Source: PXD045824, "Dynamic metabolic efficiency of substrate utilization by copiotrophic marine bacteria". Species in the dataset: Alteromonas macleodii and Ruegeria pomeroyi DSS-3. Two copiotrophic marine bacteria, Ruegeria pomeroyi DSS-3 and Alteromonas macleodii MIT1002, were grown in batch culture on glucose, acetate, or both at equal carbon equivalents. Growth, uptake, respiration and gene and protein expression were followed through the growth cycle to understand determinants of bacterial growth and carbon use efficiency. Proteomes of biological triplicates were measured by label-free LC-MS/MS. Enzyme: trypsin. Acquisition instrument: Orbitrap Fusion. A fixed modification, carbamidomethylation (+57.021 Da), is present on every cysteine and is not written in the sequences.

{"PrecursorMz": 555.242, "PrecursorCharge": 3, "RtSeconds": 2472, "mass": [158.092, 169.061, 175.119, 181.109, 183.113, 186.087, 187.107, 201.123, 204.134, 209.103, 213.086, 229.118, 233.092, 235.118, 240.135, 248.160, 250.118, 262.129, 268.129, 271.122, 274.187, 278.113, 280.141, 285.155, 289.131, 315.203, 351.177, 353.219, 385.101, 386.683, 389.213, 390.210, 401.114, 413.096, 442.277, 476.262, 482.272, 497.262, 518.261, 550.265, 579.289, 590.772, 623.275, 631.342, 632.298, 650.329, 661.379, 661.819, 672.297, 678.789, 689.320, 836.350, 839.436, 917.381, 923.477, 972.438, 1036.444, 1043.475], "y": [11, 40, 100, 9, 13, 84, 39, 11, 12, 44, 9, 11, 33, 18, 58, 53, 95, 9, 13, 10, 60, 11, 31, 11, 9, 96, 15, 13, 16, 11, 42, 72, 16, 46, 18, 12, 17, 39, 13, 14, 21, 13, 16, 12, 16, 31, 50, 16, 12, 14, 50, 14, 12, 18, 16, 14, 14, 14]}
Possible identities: {"NYAAHAAEM(ox)GNEVDR": "confident"}
Mods: oxidation on M9
Calculated mass: 1662.7056 Da
Matched intensity: 29%
Protein match: Fumarylacetoacetate hydrolase family protein (SPO3691, Q5LM73)
Protein positions: 34-48
Order taken from the database: N1-Y2, A3-A6, A7-E8, V13-D14
Fragment assignments:
m/z 158.092: y1-17
m/z 175.119: y1
m/z 250.118: a2
m/z 278.113: b2
m/z 280.141: int. AAH
m/z 351.177: int. AAHA
m/z 389.213: y3
m/z 518.261: y4
m/z 632.298: y5
m/z 672.297: y6-17
m/z 678.789: b13-18^2+
m/z 689.320: y6
m/z 836.350: y7
m/z 972.438: y9-64
m/z 1036.444: y9
m/z 1043.475: y10-64